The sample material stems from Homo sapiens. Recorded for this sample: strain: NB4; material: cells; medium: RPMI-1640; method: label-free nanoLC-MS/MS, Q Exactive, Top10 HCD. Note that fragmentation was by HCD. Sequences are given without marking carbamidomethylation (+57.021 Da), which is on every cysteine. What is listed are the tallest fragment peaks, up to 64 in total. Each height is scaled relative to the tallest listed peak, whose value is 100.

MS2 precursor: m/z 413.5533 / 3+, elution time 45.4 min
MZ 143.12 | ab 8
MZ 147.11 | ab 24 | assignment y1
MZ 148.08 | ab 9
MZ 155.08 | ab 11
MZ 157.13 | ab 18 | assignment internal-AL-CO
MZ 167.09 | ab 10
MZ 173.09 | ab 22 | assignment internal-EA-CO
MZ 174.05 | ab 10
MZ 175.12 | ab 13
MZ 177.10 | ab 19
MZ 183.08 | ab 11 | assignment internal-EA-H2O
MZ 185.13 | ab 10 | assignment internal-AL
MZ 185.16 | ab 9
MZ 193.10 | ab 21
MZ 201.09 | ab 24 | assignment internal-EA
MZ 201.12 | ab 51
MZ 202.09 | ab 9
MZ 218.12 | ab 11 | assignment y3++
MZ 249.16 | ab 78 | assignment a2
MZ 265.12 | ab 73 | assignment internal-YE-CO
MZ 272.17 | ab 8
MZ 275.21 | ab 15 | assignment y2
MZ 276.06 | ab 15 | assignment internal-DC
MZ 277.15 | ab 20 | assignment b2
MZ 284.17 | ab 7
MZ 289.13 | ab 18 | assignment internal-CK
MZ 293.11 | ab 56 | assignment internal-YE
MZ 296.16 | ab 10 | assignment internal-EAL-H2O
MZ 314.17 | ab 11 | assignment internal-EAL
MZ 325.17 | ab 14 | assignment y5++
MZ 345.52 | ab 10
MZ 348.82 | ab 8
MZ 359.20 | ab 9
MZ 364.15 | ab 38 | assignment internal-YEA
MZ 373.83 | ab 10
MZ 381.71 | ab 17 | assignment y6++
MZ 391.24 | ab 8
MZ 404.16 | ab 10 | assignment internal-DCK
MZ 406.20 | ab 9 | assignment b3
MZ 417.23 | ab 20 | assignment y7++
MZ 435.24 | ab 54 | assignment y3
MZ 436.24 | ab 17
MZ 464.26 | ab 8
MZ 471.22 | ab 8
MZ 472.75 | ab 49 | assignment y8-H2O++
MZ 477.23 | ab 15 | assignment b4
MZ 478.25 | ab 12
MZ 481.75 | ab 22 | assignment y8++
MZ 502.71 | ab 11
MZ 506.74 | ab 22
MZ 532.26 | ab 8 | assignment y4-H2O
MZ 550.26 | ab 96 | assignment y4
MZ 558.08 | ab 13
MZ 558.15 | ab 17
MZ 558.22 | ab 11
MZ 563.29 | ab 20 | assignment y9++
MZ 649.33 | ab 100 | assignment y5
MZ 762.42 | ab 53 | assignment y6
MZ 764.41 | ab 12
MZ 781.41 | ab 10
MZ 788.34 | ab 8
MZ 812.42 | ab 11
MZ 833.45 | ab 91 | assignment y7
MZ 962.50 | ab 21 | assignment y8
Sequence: LYEALVDCKK - secure, 99%
Chemical formula: C55H91N13O17S
Explained intensity: 73%
Cleavages seen: 9 of 9
Precursor neutral mass: 1237.638 Da